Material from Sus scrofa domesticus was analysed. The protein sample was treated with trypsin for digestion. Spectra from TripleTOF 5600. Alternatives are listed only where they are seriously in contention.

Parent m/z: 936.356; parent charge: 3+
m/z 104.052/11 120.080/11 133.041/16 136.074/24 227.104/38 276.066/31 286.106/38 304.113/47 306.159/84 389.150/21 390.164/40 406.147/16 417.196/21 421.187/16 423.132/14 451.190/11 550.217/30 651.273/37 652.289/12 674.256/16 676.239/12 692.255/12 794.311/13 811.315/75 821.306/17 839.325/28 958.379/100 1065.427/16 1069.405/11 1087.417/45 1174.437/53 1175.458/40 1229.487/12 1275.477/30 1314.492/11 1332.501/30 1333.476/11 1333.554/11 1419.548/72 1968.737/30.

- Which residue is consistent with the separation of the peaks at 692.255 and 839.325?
  Observed 147.070, residue mass 147.068, matched to phenylalanine (F).

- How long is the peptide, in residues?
  23 amino acid residues.

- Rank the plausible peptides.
  #1 STDLC(+57.02)DFPEYC(+57.02)SGTSEFC(+57.02)TEDMR	almost certain

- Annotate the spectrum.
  {"imm M": 104.052, "imm F": 120.080, "imm C(cam)": 133.041, "imm Y": 136.074, "int(PE)": 227.104, "int(C(+57.02)D)": 276.066, "b(3)-H2O": 286.106, "b(3)": 304.113, "y(2)": 306.159, "int(DLC(+57.02))": 389.150, "int(PEY)": 390.164, "b(4)": 417.196, "y(3)": 421.187, "int(C(+57.02)DF)": 423.132, "y(5)": 651.273, "b(6)-H2O": 674.256, "b(6)": 692.255, "y(6)": 811.315, "b(7)-H2O": 821.306, "b(7)": 839.325, "y(7)": 958.379, "b(9)": 1065.427, "y(8)-H2O": 1069.405, "y(8)": 1087.417, "y(9)": 1174.437, "y(10)": 1275.477, "y(11)-H2O": 1314.492, "y(11)": 1332.501, "y(12)": 1419.548, "y(16)": 1968.737}